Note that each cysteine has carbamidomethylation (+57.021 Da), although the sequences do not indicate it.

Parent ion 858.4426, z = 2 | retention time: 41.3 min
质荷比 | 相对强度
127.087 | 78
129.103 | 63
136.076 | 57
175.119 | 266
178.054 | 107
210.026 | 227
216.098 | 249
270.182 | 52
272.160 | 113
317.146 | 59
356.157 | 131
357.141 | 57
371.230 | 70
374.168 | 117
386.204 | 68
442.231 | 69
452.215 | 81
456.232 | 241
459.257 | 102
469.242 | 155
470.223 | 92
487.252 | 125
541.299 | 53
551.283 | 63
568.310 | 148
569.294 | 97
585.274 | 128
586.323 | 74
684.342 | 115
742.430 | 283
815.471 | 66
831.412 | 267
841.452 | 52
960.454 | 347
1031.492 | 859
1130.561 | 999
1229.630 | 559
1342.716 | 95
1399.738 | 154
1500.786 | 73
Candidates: {"TNTGLVVAEFVEGSHR": "99%"}
Chemical formula: C74H118N22O25
Monoisotopic mass: 1714.8638 Da
Mass error: +4.0 ppm
Cleavages seen: 12 of 15
Organism: Candidatus Nitrospira
Order not fixed by the main ion series: T1-N2, G13-H15
Annotated peaks:
* 1130.561 = y10
* 1031.492 = y9
* 1229.630 = y11
* 960.454 = y8
* 831.412 = y7
* 175.119 = y1
* 216.098 = b2
* 456.232 = y4
* 469.242 = b5-18
* 1399.738 = y13
* 568.310 = b6-18
* 356.157 = b4-18
* 585.274 = y5
* 487.252 = b5
* 374.168 = b4
* 684.342 = y6
* 272.160 = int. TGL
* 459.257 = a5
* 569.294 = b6-17
* 1342.716 = y12
* 470.223 = b5-17
* 586.323 = b6
* 1500.786 = y14
* 371.230 = int. TGLV
* 386.204 = int. NTGL
* 317.146 = b3
* 357.141 = b4-17
* 270.182 = int. GLV

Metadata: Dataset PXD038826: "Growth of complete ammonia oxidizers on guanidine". Sample species: Candidatus Nitrospira inopinata. Cleavage enzyme: trypsin. These are HCD spectra acquired on Q Exactive HF.